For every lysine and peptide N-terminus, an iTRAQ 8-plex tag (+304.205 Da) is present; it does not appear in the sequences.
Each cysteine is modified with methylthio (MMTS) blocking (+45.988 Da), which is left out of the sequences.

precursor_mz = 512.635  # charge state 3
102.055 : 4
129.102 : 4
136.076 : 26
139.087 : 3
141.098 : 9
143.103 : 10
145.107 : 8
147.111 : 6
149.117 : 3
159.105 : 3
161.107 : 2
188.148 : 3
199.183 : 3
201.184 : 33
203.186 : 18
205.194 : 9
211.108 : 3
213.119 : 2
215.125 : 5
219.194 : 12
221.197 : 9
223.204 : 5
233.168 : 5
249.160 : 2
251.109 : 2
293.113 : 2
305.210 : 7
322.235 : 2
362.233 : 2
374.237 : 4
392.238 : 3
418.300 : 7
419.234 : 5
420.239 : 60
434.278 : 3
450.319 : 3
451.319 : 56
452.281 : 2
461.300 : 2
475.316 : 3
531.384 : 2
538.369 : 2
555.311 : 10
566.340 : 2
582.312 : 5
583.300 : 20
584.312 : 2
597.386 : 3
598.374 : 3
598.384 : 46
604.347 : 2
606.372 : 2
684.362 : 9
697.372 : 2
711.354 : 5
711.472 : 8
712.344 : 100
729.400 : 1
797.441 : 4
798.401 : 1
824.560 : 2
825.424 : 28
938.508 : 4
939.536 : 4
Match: DYEILFK
Match probability: 99%
Runners-up: n/a
Cleavages seen: 6 of 6
From protein: Gamma-glutamyl hydrolase (GGH, Q92820)
Location: 82-88
Taxon: Homo sapiens
Neutral mass: 1534.883 Da
Residues the ladder does not order: none
Interpreted peaks: 102.055 -> E immonium; 136.076 -> Y immonium; 293.113 -> YE internal; 305.210 -> tag ion; 392.238 -> a1; 420.239 -> b1; 451.319 -> y1; 555.311 -> a2; 583.300 -> b2; 598.384 -> y2; 684.362 -> a3; 711.472 -> y3; 712.344 -> b3; 824.560 -> y4; 825.424 -> b4; 938.508 -> b5

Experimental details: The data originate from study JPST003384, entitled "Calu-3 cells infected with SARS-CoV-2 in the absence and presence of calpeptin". Sample source (organism): Homo sapiens. The sample: strain: Calu-3; material: cells. Peptides were produced with trypsin as the protease. Recorded on TripleTOF 5600.